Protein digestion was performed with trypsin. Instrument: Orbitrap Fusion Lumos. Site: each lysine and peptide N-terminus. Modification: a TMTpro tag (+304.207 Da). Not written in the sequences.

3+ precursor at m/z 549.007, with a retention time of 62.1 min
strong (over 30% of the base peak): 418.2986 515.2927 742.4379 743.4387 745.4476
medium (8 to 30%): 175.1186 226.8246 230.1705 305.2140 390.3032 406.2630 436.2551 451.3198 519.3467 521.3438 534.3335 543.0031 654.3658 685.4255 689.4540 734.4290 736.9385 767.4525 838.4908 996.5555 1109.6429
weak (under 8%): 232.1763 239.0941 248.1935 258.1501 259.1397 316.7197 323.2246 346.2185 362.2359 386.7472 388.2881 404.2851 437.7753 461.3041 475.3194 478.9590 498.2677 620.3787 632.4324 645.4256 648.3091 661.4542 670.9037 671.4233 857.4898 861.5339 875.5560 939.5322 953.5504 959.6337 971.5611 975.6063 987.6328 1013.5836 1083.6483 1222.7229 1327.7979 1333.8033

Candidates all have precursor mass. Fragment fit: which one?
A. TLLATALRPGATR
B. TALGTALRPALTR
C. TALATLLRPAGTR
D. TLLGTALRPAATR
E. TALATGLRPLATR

Option D. The counts of b and y ions that match are 8 for A, 4 for B, 5 for C, 11 for D and 4 for E.

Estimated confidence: 0.99
Ion assignments: 515.2927 -> y5, 996.5555 -> y10-NH3, 175.1186 -> y1, 519.3467 -> b2, 305.2140 -> intact tag, 767.4525 -> y7-NH3, 1109.6429 -> y11-NH3, 543.0031 -> precursor-H2O^3, 685.4255 -> b11^2, 838.4908 -> y8-NH3, 654.3658 -> y6-NH3, 689.4540 -> b4, 406.2630 -> b1, 632.4324 -> b3, 939.5322 -> y9-NH3, 620.3787 -> y12^2, 861.5339 -> b6, 1222.7229 -> y12-NH3, 498.2677 -> y5-NH3, 661.4542 -> a4, 1013.5836 -> y10, 259.1397 -> y2-NH3, 258.1501 -> y5^2